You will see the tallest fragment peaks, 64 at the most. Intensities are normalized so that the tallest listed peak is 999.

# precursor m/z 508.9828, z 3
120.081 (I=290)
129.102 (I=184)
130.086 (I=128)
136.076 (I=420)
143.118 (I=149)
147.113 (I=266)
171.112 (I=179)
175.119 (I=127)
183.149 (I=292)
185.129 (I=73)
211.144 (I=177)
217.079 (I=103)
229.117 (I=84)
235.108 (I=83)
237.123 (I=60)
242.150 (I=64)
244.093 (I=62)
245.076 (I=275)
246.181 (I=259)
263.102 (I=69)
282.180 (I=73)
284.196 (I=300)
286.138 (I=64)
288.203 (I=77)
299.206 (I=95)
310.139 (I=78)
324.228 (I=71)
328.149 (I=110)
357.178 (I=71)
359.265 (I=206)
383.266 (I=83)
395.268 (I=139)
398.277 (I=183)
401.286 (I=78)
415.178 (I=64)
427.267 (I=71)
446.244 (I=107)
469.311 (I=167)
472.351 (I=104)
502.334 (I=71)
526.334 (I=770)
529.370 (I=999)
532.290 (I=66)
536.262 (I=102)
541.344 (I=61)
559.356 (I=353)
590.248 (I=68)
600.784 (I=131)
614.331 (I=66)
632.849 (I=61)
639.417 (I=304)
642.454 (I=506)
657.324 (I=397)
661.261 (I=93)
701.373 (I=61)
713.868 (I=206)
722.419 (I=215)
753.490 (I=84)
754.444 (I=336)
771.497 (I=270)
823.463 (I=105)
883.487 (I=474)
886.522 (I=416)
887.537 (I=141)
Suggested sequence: KAVVAGLDELGLLVK (99%)
Chemical formula: C70H125N17O20; Error: -1.4 ppm; Matched intensity: 61%; Stretches of unproven order: K1-V3
Labelled peaks:
147.113 → y1
246.181 → y2
359.265 → y3
472.351 → y4
529.370 → y5
642.454 → y6
771.497 → y7
886.522 → y8
299.206 → b3
398.277 → b4
469.311 → b5
526.334 → b6
639.417 → b7
754.444 → b8
883.487 → b9
129.102 → y1-H2O
130.086 → y1-NH3
753.490 → y7-H2O
282.180 → b3-NH3
143.118 → int(AV-CO)
171.112 → int(AV)
217.079 → int(DE-CO)
229.117 → int(LD)
242.150 → int(AGL)
245.076 → int(DE)
284.196 → int(LGL)
286.138 → int(GLD)
357.178 → int(AGLD)
383.266 → int(GLLV)
415.178 → int(GLDE)

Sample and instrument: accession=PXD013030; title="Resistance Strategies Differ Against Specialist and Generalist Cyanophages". The sample: organism: Synechococcus; treatment: uninfected. Digestion of the proteins employed trypsin. For these measurements the instrument was Q Exactive and fragmentation was done by HCD.